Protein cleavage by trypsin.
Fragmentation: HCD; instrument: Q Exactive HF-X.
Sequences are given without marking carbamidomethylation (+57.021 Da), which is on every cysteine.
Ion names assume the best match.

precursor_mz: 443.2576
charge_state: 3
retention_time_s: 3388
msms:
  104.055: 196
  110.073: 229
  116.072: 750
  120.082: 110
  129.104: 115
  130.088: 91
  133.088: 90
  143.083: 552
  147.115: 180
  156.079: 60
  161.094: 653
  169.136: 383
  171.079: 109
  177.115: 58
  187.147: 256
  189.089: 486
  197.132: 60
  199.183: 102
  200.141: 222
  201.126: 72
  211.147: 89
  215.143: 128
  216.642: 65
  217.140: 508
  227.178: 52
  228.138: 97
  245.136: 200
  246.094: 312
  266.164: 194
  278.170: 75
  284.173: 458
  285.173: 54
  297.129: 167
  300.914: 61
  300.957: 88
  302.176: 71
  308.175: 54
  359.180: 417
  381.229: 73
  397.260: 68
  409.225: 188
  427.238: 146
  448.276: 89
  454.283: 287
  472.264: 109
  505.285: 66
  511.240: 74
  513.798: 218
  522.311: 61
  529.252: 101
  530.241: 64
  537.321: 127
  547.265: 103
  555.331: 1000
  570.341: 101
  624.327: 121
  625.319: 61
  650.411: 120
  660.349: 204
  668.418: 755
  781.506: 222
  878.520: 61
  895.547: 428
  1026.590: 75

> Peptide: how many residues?
It has 12 residues.

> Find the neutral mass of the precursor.
Multiplying (m/z − 1.00728) by 3 gives a neutral mass of 1326.751 Da.

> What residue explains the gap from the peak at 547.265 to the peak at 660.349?
Peak-to-peak difference 113.084; matches leucine or isoleucine (L/I), residue mass 113.084.

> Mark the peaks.
147.115: y1, 284.173: y2, 397.260: y3, 454.283: y4, 555.331: y5, 278.170: y5²⁺, 668.418: y6, 781.506: y7, 895.547: y8, 448.276: y8²⁺, 1026.590: y9, 513.798: y9²⁺, 570.341: y10²⁺, 189.089: b2, 302.176: b3, 547.265: b5, 660.349: b6, 129.104: y1-H2O, 130.088: y1-NH3, 266.164: y2-H2O, 537.321: y5-H2O, 650.411: y6-H2O, 878.520: y8-NH3, 505.285: y9-NH3²⁺, 171.079: b2-H2O, 529.252: b5-H2O, 161.094: a2, 187.147: internal-TL-CO, 197.132: internal-TL-H2O, 199.183: internal-IL-CO, 200.141: internal-NI-CO, 215.143: internal-TL, 217.140: internal-LM-CO, 227.178: internal-IL, 228.138: internal-NI, 245.136: internal-LM, 246.094: internal-MN, 308.175: internal-GLH, 359.180: internal-LMN, 409.225: internal-TGLH, 472.264: internal-LMNI, 104.055: immonium M, 110.073: immonium H

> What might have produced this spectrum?
STLMNILTGLHK (99%)

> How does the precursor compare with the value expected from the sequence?
The calculated m/z is 443.2516, so the error is +13.5 ppm.

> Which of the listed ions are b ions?
b2, b3, b5 and b6.